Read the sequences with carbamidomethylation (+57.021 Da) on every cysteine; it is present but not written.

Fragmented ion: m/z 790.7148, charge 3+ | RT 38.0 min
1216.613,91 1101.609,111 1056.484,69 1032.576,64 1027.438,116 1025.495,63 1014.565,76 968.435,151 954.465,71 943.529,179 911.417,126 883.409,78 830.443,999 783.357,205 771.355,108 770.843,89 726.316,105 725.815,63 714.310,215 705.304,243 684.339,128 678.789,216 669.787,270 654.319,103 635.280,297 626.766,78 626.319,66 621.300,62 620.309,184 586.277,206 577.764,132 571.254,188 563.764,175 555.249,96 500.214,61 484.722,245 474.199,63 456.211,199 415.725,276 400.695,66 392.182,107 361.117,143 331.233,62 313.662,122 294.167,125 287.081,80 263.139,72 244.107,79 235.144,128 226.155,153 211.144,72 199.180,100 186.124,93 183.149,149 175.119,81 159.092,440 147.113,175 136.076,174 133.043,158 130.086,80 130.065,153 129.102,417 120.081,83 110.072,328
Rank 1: HRTCVEQGWDSALPICEALK, probability 99%
Mods: only the fixed ones
Molecular formula: C101H160N30O32S2
Error: -1.3 ppm
Share of listed intensity explained: 75%
Bond coverage: 14 of 19
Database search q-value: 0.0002
Order taken from the database: H1-R2, T3-C4, P14-I15, C16-E17, A18-L19
Annotated peaks:
  830.443 y7
  159.092 W immonium
  129.102 y1-H2O
  110.072 H immonium
  635.280 b10++
  415.725 y7++
  669.787 b11-H2O++
  484.722 b8++
  705.304 b12-H2O++
  678.789 b11++
  714.310 b12++
  783.357 b6
  456.211 b7++
  571.254 int(PICEA)
  620.309 y5
  943.529 y8
  147.113 y1
  133.043 C(cam) immonium
  968.435 b8
  183.149 int(LP-CO)
  361.117 int(CEA)
  577.764 b9++
  684.339 int(PICEAL)
  911.417 b7
  294.167 b2
  1101.609 y10
  392.182 b6++
  654.319 b5
  555.249 b4
  1216.613 y11
  770.843 b13++
  130.086 y1-NH3
  244.107 int(GW)
  626.766 b10-NH3++
  1014.565 y9
  211.144 int(LP)
  626.319 a5
  474.199 int(ICEA)
  331.233 y3
  500.214 int(PICE)

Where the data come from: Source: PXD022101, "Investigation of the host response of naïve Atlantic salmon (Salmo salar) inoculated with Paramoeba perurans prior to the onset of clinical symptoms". Organism(s): Salmo salar. Recorded for this sample: material: blood serum. The digestion used trypsin. MS2 spectra: HCD, acquired on Q Exactive.